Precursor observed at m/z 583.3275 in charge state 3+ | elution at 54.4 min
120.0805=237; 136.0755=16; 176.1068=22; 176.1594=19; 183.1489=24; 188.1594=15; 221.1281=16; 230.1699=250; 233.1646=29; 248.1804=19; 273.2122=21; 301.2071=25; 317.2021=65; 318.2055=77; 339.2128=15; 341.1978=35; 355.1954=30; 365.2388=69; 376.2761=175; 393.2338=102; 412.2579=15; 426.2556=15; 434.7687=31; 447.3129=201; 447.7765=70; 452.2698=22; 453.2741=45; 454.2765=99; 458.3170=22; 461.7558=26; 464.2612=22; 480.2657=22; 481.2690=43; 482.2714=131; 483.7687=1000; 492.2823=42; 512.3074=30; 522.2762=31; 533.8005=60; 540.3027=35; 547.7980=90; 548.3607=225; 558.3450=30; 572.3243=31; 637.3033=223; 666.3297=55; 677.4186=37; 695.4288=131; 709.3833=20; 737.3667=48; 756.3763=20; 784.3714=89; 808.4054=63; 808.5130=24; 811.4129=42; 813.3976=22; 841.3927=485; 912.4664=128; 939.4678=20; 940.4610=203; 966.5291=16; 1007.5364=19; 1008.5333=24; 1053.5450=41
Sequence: [TMT6plex]-YEDFGVLFTAK[TMT6plex]
How sure: secure, 99%
Elemental formula: C78[13C]8H128N14[15N]2O22 | Precursor mass error: +0.5 ppm | Species: Rattus norvegicus | Observed mass: 1746.961 Da | Residues the ladder does not order: none
Fragment ions: 120.0805 is Imm-F | 136.0755 is Imm-Y | 230.1699 is cleaved tag | 339.2128 is y4-H2O(2+) | 365.2388 is a1 | 376.2761 is y1 | 393.2338 is b1 | 447.3129 is y2 | 522.2762 is b2 | 548.3607 is y3 | 637.3033 is b3 | 677.4186 is y4-H2O | 695.4288 is y4 | 756.3763 is a4 | 784.3714 is b4 | 808.5130 is y5 | 813.3976 is a5 | 841.3927 is b5 | 912.4664 is a6 | 940.4610 is b6 | 1053.5450 is b7

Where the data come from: In terms of species, the sample is from Rattus norvegicus. Experimental condition: material: whole brain. enzyme=trypsin. For these measurements the instrument was Orbitrap Fusion and fragmentation was done by HCD.